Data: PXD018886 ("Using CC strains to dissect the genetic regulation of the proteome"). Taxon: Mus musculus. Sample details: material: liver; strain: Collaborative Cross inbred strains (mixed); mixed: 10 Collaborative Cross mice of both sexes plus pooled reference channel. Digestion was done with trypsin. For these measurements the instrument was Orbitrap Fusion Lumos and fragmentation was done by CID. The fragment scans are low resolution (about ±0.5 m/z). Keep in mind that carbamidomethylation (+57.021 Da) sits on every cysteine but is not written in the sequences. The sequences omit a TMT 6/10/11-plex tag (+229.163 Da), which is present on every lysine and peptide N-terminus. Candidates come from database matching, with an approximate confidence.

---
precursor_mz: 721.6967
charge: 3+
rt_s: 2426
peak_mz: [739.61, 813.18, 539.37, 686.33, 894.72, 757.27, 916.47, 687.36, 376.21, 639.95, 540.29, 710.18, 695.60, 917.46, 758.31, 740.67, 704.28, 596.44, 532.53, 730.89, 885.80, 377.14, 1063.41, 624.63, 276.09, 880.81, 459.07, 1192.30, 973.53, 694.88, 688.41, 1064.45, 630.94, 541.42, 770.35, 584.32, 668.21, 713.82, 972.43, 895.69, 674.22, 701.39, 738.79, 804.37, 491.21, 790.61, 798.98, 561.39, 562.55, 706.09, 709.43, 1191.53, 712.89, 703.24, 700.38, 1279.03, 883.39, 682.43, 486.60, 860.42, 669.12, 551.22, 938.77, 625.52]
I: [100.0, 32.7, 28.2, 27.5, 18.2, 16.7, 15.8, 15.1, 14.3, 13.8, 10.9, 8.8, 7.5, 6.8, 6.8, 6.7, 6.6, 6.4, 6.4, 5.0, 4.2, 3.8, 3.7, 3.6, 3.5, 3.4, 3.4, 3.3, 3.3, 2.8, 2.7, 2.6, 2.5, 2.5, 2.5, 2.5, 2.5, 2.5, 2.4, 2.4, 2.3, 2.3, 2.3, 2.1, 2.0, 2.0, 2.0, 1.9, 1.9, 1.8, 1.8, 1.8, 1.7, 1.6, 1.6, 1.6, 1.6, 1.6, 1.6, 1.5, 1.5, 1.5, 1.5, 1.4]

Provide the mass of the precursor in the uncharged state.
Result 2162.068 Da; calc: (m/z − 1.00728) × 3.

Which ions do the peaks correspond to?
376.21	y1
539.37	y2
686.33	y3
757.27	y4
972.43	y6
624.63	y8++
916.47	b6
1063.41	b7
1191.53	b8
596.44	b8++
639.95	b9++
739.61	b11++
813.18	b12++
894.72	b13++
694.88	b10-H2O++
377.14	y1 M+1
540.29	y2 M+1
687.36	y3 M+1
758.31	y4 M+1
917.46	b6 M+1
1064.45	b7 M+1

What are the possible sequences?
DENDNVFQSQAFYK - almost certain